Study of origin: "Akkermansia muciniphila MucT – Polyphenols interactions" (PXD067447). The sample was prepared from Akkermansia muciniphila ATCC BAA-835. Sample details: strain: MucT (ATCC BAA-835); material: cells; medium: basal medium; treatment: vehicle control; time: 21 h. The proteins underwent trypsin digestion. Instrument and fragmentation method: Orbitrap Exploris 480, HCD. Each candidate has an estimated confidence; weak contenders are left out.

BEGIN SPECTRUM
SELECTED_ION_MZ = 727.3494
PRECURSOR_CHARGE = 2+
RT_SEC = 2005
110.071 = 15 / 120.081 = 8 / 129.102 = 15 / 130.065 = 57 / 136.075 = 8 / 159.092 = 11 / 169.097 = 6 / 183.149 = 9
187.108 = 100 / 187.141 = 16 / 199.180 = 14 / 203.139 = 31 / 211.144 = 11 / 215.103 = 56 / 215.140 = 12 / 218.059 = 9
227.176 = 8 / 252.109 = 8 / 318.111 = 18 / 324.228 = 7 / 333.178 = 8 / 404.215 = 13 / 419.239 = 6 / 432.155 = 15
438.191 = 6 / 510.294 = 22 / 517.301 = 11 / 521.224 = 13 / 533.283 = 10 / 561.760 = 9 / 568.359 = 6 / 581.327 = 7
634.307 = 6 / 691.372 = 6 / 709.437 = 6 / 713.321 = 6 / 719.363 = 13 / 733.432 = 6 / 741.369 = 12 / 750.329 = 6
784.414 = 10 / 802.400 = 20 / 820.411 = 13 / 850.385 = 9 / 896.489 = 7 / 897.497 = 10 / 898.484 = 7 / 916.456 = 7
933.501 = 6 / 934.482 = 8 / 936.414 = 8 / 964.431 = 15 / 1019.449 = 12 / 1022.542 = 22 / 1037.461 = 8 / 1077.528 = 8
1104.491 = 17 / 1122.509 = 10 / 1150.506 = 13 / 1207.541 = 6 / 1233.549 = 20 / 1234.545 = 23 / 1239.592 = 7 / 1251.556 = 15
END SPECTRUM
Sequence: DVCNPAIHNWTIA (99%)
Elemental formula: C64H96N18O19S; Calculated monoisotopic mass: 1452.6820 Da; Mass error: +1.6 ppm; Explained intensity: 53%; Bonds covered: 8 of 12; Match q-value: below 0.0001; Taxon: Akkermansia muciniphila; Observed mass: 1452.684 Da; Order not fixed by the main ion series: D1-V2, P5-I7, I12-A13
Interpreted peaks: 187.108 is a(2), 215.103 is b(2), 203.139 is y(2), 1234.545 is b(11)-H2O isotope, 1022.542 is y(9), 1233.549 is b(11)-H2O, 318.111 is b(3), 964.431 is b(9), 432.155 is b(4), 1251.556 is b(11), 110.071 is imm H, 719.363 is internal-PAIHNW, 1150.506 is b(10), 215.140 is internal-TI, 741.369 is y(6), 159.092 is imm W, 533.283 is internal-PAIHN, 1122.509 is a(10), 218.059 is internal-CN, 850.385 is b(8), 252.109 is internal-HN, 1239.592 is y(11), 713.321 is b(7), 419.239 is internal-PAIH, 169.097 is internal-PA, 438.191 is internal-HNW